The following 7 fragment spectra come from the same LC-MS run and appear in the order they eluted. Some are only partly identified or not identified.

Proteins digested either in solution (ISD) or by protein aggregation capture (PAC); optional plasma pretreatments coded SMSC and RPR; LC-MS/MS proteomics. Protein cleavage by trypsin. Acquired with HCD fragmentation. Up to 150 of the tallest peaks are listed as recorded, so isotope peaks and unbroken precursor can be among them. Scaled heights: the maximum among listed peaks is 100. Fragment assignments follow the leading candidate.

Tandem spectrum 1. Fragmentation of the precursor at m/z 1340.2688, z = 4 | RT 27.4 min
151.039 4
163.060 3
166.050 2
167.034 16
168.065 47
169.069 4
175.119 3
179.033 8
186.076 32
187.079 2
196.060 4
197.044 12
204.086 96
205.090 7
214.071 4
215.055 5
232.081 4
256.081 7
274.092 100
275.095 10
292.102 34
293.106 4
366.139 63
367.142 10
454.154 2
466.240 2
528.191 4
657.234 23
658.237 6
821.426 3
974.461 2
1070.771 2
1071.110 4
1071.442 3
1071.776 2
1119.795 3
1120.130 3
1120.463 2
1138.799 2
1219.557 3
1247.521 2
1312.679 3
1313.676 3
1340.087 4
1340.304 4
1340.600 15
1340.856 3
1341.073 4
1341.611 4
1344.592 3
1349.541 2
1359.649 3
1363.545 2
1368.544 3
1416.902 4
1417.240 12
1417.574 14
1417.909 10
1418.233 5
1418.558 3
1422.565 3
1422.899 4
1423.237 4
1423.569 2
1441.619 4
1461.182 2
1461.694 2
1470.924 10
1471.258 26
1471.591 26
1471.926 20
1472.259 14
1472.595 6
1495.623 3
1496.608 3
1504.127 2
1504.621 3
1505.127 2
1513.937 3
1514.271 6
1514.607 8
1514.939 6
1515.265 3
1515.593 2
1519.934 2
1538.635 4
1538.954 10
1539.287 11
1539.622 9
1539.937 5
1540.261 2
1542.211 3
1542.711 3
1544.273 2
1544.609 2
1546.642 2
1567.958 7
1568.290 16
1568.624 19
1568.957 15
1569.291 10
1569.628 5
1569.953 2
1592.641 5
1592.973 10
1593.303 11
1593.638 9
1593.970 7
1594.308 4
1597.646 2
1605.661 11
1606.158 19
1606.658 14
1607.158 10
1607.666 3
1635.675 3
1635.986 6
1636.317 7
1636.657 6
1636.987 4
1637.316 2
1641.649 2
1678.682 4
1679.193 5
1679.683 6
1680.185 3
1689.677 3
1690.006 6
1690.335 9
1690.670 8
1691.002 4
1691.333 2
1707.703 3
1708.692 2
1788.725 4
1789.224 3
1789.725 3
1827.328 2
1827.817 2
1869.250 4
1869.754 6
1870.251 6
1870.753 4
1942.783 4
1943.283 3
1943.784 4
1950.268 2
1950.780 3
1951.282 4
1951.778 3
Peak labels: y1 +R 175.119, y4 +GSF 466.240, y7 +NIQ 821.426, y10 +TC[+57.0215]H 1219.557, ox HexNAc-2H2O 168.065, ox HexNAc-H2O 186.076, ox HexNAc 204.086, ox NeuAc-H2O 274.092, ox NeuAc 292.102, ox HexHexNAc 366.139, ox Hex2HexNAc 528.191, ox HexHexNAcNeuAc 657.234, Y1^3 1070.771, Y0^2 1504.127, Y1^2 1605.661, Y1+Fuc^2 1678.682, Y4^2 1869.250, Y5^2 1950.268, ox HexNAc-2H2O isotope 169.069, ox HexNAc-H2O isotope 187.079, ox HexNAc isotope 205.090, ox NeuAc-H2O isotope 275.095, ox NeuAc isotope 293.106, ox HexHexNAc isotope 367.142, ox HexHexNAcNeuAc isotope 658.237, Y1^3 isotope 1071.110, Y1^3 2nd isotope 1071.442, Y1^3 3rd isotope 1071.776, Y0^2 isotope 1504.621, Y0^2 2nd isotope 1505.127, Y1^2 isotope 1606.158, Y1^2 2nd isotope 1606.658, Y1^2 3rd isotope 1607.158, Y1+Fuc^2 isotope 1679.193, Y1+Fuc^2 2nd isotope 1679.683, Y1+Fuc^2 3rd isotope 1680.185, Y4^2 isotope 1869.754, Y4^2 2nd isotope 1870.251, Y4^2 3rd isotope 1870.753, Y5^2 isotope 1950.780, Y5^2 2nd isotope 1951.282, Y5^2 3rd isotope 1951.778
ID: DVDEC[+57.0215]ALGTHN[+2350.8304]C[+57.0215]SEAETC[+57.0215]HNIQGSFR
Match probability: 90%

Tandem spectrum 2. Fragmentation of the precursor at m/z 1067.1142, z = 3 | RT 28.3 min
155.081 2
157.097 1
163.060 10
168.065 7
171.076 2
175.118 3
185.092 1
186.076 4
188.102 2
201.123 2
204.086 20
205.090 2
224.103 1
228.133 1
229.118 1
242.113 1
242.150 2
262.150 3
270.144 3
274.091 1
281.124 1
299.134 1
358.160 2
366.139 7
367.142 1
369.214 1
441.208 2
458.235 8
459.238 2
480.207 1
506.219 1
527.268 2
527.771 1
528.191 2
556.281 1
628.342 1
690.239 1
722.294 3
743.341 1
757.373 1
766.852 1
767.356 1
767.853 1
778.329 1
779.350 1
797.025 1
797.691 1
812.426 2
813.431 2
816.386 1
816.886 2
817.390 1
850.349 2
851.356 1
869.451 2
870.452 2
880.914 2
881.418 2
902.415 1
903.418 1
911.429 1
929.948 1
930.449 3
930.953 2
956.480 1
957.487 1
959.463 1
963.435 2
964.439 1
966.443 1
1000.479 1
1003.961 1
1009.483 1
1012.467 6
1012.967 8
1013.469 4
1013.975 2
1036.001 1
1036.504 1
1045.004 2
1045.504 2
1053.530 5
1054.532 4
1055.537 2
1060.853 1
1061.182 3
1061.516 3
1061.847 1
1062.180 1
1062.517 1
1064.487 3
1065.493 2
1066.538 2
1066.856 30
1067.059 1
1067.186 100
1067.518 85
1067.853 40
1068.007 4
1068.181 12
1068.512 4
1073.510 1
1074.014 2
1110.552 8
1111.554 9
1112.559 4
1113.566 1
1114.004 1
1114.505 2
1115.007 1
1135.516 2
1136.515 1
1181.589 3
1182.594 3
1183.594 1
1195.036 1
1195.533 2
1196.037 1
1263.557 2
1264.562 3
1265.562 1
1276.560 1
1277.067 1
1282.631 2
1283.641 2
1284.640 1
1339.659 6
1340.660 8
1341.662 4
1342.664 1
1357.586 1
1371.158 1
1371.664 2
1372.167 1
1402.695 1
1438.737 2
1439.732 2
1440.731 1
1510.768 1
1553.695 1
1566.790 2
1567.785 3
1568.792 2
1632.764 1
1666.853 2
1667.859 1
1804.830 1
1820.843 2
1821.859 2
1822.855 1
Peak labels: y1 +R 175.118, y2 +S 262.150, y4 +ED 506.219, y6 +SE 722.294, y7 +Q 850.349, y8 +L 963.435, y9 +T 1064.487, y10 +A 1135.516, b2 +DL 229.118, b3 +E 358.160, b7 757.373, a2 201.123, ox HexNAc-2H2O 168.065, ox HexNAc-H2O 186.076, ox HexNAc 204.086, ox HexHexNAc 366.139, ox Hex2HexNAc 528.191, Y3^3 797.025, Y1^2 1012.467, Y2^2 1114.004, Y3^2 1195.036, Y0 1820.843, ox HexNAc isotope 205.090, ox HexHexNAc isotope 367.142, y7 isotope 851.356, y8 isotope 964.439, Y1^2 isotope 1012.967, Y1^2 2nd isotope 1013.469, Y1^2 3rd isotope 1013.975, y9 isotope 1065.493, Y2^2 isotope 1114.505, Y2^2 2nd isotope 1115.007, y10 isotope 1136.515, Y3^2 isotope 1195.533, Y3^2 2nd isotope 1196.037, Y0 isotope 1821.859, Y0 2nd isotope 1822.855
ID: DLEITN[+1378.4757]ATLQSEEDSR
Match probability: 90%

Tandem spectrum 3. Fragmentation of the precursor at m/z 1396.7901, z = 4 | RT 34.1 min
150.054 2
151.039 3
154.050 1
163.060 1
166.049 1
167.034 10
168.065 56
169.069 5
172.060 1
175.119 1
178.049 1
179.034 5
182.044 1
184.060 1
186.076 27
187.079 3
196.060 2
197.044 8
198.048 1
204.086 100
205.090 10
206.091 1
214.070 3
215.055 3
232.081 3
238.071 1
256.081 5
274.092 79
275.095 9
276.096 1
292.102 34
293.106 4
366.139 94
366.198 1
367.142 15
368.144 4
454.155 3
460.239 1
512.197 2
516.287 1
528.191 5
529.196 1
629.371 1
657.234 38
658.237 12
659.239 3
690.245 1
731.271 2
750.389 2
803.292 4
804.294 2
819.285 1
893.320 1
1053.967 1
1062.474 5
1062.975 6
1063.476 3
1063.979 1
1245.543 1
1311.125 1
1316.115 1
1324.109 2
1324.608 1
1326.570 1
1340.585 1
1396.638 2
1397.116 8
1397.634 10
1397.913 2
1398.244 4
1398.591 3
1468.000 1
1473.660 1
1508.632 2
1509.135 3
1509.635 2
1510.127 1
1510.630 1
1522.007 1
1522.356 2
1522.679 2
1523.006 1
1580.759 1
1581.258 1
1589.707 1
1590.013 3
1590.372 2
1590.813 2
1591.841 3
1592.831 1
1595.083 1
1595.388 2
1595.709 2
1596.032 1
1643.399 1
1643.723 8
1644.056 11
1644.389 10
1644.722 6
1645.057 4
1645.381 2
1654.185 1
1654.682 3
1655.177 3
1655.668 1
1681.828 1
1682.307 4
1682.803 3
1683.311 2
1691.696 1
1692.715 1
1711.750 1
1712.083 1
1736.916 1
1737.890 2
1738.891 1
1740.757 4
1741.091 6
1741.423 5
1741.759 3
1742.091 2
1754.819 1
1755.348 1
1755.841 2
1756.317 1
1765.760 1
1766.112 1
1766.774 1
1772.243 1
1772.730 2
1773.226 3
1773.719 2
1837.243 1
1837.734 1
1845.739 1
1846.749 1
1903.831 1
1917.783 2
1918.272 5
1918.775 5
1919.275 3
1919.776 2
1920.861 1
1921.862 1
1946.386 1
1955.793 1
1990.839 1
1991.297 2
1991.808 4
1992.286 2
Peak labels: no assignments
ID: unassigned

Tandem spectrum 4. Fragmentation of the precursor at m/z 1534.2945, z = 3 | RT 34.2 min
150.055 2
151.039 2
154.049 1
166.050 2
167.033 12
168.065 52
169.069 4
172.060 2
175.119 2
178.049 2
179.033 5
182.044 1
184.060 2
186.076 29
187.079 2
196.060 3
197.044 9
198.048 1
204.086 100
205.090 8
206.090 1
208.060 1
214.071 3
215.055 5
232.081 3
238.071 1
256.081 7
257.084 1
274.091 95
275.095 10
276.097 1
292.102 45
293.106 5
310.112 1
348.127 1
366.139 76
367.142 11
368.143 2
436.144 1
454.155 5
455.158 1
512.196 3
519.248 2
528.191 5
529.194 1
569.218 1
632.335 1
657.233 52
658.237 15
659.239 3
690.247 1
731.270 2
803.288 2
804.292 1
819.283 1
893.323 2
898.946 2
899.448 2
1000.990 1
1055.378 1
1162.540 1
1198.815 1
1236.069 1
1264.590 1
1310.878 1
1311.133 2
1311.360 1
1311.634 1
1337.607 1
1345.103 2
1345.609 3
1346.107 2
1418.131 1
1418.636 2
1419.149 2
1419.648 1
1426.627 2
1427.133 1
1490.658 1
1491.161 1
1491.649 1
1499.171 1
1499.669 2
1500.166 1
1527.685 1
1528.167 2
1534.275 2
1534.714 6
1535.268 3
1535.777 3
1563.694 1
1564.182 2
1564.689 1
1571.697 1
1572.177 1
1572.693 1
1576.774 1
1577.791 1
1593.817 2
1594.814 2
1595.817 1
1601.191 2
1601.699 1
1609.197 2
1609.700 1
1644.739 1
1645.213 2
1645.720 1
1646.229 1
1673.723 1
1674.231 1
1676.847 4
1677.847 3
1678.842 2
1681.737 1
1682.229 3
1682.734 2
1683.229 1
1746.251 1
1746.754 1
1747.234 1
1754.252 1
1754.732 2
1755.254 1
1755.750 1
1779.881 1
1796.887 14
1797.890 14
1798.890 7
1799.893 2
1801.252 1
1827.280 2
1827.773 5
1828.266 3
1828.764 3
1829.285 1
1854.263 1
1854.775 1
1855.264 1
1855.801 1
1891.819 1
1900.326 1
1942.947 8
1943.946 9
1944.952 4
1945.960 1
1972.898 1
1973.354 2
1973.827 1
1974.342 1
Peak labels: no assignments
ID: no reliable match

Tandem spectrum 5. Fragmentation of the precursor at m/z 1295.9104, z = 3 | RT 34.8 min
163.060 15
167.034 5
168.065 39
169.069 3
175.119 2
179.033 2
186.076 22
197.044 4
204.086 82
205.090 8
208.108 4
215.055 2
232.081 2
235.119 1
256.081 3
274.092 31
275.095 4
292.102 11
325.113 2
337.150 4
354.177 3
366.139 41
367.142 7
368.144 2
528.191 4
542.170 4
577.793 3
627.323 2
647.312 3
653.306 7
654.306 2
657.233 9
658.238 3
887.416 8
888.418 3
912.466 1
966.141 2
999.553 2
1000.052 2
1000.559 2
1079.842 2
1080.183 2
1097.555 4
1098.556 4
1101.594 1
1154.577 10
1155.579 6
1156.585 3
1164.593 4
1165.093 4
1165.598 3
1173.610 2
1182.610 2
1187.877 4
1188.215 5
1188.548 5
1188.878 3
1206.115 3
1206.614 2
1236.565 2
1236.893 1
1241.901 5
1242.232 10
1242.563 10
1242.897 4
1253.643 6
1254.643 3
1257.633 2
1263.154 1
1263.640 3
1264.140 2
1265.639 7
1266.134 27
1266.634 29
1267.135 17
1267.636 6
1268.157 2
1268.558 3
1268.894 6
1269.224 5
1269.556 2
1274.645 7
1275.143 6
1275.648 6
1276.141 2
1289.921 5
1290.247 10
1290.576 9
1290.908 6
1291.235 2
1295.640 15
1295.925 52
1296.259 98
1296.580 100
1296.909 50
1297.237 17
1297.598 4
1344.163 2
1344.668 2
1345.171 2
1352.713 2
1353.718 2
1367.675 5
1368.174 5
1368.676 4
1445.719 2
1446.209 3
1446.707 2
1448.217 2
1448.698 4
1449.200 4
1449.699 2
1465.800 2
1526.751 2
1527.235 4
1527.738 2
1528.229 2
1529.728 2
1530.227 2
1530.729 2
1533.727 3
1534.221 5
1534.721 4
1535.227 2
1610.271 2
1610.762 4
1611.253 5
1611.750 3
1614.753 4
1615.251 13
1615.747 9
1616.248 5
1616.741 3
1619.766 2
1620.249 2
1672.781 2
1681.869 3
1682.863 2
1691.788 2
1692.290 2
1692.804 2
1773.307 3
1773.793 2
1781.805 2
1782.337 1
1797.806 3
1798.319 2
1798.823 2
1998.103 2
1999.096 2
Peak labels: y1 +R 175.119, y5 653.306, y7 +PH 887.416, y9 +PL 1097.555, y10 +G 1154.577, y10^2 577.793, y11 +V 1253.643, y11^2 627.323, y12 +V 1352.713, y13 +L 1465.800, y15 +SE 1681.869, b3 +QPQ 354.177, b2-18 208.108, b3-17 337.150, b6-17 647.312, ox HexNAc-2H2O 168.065, ox HexNAc-H2O 186.076, ox HexNAc 204.086, ox HexHexNAc 366.139, ox Hex2HexNAc 528.191, Y5^3 1079.842, Y1^2 1274.645, int PH 235.119, ox HexNAc-2H2O isotope 169.069, ox HexNAc isotope 205.090, ox HexHexNAc isotope 367.142, ox HexHexNAc 2nd isotope 368.144, y5 isotope 654.306, y7 isotope 888.418, Y5^3 isotope 1080.183, y9 isotope 1098.556, y10 isotope 1155.579, y10 2nd isotope 1156.585, y11 isotope 1254.643, Y1^2 isotope 1275.143, Y1^2 2nd isotope 1275.648, Y1^2 3rd isotope 1276.141, y12 isotope 1353.718, y15 isotope 1682.863
ID: QPQPNVSELVVGPLPHPSYMR plus an N-glycan near 1541 Da; its composition is open
Match probability: 90%

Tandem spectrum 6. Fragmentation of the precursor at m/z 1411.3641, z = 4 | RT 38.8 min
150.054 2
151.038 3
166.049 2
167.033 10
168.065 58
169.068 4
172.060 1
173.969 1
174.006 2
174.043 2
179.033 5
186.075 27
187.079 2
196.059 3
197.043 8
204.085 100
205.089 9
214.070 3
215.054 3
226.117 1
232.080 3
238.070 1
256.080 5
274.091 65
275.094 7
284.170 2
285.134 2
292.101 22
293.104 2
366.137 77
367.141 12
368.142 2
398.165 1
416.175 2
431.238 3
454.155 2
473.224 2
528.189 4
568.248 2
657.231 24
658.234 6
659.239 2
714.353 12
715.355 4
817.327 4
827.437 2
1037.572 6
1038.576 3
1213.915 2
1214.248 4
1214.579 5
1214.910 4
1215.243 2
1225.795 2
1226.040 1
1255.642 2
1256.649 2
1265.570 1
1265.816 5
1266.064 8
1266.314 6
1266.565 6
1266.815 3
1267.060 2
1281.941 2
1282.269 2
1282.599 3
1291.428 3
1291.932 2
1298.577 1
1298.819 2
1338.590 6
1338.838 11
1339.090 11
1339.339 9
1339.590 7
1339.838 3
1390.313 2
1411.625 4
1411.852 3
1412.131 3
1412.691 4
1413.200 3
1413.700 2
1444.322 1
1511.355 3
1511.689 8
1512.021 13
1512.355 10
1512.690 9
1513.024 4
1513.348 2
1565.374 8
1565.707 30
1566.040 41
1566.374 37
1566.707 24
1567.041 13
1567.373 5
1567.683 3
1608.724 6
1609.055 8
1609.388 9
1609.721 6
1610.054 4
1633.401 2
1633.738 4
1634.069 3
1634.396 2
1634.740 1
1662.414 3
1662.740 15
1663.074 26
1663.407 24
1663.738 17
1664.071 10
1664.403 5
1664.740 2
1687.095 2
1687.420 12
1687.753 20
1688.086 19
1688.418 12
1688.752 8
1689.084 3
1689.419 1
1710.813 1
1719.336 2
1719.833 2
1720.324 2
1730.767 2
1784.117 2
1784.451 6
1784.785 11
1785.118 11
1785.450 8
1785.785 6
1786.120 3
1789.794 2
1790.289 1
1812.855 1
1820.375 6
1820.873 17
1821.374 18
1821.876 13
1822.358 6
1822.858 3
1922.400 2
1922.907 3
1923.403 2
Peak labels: no assignments
ID: no confident match

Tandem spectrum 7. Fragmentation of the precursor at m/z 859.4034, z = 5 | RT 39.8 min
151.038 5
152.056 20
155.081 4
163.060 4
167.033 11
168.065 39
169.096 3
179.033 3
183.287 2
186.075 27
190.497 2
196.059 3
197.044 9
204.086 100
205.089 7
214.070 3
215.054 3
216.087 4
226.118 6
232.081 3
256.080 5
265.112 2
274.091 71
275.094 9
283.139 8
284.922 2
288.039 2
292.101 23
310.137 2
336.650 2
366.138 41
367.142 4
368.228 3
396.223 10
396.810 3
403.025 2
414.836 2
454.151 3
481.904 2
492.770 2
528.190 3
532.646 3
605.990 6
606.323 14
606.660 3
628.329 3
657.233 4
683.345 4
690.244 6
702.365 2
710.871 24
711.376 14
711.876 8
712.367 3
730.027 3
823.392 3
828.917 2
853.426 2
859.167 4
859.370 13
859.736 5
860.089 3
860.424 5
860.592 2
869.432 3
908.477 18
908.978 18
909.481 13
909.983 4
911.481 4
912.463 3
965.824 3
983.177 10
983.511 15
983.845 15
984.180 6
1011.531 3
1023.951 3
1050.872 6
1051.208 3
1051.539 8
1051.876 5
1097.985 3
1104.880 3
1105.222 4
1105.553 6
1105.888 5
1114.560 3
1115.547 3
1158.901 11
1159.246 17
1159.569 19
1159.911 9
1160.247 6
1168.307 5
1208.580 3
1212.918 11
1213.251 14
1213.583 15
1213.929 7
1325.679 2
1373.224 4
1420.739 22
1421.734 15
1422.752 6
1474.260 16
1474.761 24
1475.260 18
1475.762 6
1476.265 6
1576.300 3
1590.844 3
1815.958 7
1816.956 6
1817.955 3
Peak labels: y6 683.345, y13 1420.739, y13^2 710.871, y15 +GL 1590.844, y17 +PQ 1815.958, y17^2 908.477, y17^3 605.990, b6 628.329, y13-17^2 702.365, b9-18 911.481, b9-17 912.463, ox HexNAc-2H2O 168.065, ox HexNAc-H2O 186.075, ox HexNAc 204.086, ox NeuAc-H2O 274.091, ox NeuAc 292.101, ox HexHexNAc 366.138, ox Hex2HexNAc 528.190, ox HexHexNAcNeuAc 657.233, Y3^4 828.917, Y4^4 869.432, Y1^3 983.177, Y2^3 1050.872, Y3^3 1104.880, Y4^3 1158.901, Y5^3 1212.918, Y1^2 1474.260, int PQ 226.118, int PQG 283.139, int IPQG 396.223, ox HexNAc isotope 205.089, ox NeuAc-H2O isotope 275.094, ox HexHexNAc isotope 367.142, y13^2 isotope 711.376, y13^2 2nd isotope 711.876, y17^2 isotope 908.978, y17^2 2nd isotope 909.481, y17^2 3rd isotope 909.983, Y1^3 isotope 983.511, Y1^3 2nd isotope 983.845, Y1^3 3rd isotope 984.180, Y2^3 isotope 1051.208, Y2^3 2nd isotope 1051.539, Y2^3 3rd isotope 1051.876, Y3^3 isotope 1105.222, Y3^3 2nd isotope 1105.553, Y3^3 3rd isotope 1105.888, Y5^3 isotope 1213.251, Y5^3 2nd isotope 1213.583, y13 isotope 1421.734, Y1^2 isotope 1474.761, Y1^2 2nd isotope 1475.260, Y1^2 3rd isotope 1475.762, y17 isotope 1816.956, y17 2nd isotope 1817.955
ID: IADTN[+1548.5448]ITSIPQGLPPSLTELHLDGNK
Match probability: 90%